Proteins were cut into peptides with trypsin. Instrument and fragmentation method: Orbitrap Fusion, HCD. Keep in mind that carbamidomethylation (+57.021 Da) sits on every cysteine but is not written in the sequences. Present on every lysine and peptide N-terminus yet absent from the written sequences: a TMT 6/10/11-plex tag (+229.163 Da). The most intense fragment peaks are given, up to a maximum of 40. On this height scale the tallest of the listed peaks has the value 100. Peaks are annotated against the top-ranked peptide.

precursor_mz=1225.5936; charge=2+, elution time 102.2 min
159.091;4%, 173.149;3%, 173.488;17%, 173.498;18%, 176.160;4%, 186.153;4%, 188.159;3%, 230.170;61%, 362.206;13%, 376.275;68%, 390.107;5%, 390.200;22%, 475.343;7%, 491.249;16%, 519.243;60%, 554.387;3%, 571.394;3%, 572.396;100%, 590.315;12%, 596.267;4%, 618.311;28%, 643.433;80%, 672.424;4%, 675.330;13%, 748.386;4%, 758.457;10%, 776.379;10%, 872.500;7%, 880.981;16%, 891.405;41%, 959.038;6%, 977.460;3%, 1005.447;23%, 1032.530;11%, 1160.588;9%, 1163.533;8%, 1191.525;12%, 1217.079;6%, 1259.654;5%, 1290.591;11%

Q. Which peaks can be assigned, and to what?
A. 572.396 is y3, 643.433 is y4, 376.275 is y1, 230.170 is intact tag, 519.243 is b2, 891.405 is b6, 618.311 is b3, 1005.447 is b7, 390.200 is b1, 491.249 is a2, 675.330 is b4, 362.206 is a1, 1191.525 is b8, 590.315 is a3, 1032.530 is y7, 1290.591 is b9, 776.379 is b5, 758.457 is y5, 1160.588 is y8, 1163.533 is a8, 475.343 is y2, 872.500 is y6, 1217.079 is parent-NH3(2+), 1259.654 is y9, 390.107 is int. CND, 159.091 is immonium W, 748.386 is a5, 554.387 is y3-H2O

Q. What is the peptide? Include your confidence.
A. {"CEVGTDNWVQCNDAPVK": "very strong"}

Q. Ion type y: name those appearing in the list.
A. y1, y2, y3, y4, y5, y6, y7, y8 and y9.

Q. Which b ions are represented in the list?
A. b1, b2, b3, b4, b5, b6, b7, b8 and b9.

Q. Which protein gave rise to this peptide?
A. Myomesin 2 (MYOM2, A0A8D1E6J6), residues 444 to 460 (other genes whose proteins hold it: 1).

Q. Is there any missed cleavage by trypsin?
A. Zero missed sites.